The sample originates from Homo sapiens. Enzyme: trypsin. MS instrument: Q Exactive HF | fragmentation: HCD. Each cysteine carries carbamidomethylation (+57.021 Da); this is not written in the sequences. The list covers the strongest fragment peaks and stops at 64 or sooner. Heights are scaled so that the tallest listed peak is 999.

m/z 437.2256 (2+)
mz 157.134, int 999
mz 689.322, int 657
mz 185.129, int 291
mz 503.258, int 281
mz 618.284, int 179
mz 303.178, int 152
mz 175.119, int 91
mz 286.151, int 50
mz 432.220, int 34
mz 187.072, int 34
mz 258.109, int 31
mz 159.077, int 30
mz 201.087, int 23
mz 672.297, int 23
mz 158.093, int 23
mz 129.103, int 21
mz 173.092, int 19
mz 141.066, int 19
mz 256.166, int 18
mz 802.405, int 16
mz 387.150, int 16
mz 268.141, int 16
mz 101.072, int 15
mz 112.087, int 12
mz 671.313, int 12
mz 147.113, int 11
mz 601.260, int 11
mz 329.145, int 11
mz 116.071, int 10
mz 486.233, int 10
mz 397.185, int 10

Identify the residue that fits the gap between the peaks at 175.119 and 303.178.
For a gap of 128.059, the match is glutamine (Q), with residue mass 128.059.

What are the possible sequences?
AIADAEQR
Certainty: confident

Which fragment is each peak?
a2 157.13, y6 689.32, b2 185.13, y4 503.26, y5 618.28, y2 303.18, y1 175.12, y2-NH3 286.15, y3 432.22, int. AD 187.07, int. EQ 258.11, int. AD-CO 159.08, int. AE 201.09, y6-NH3 672.30, y1-NH3 158.09, int. AE-CO 173.09, b3 256.17, y7 802.41, int. ADAE 387.15, imm. Q 101.07, imm. R-NH3 112.09, y6-H2O 671.31, y5-NH3 601.26, int. AEQ 329.15, y4-NH3 486.23

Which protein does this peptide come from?
Keratin, type II cytoskeletal 73 (KRT73, Q86Y46), residues 377 to 384; the same sequence is also encoded elsewhere (other genes: 10).

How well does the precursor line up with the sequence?
We calculate m/z 437.2249, so the error is +1.7 ppm.

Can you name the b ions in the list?
b2 and b3.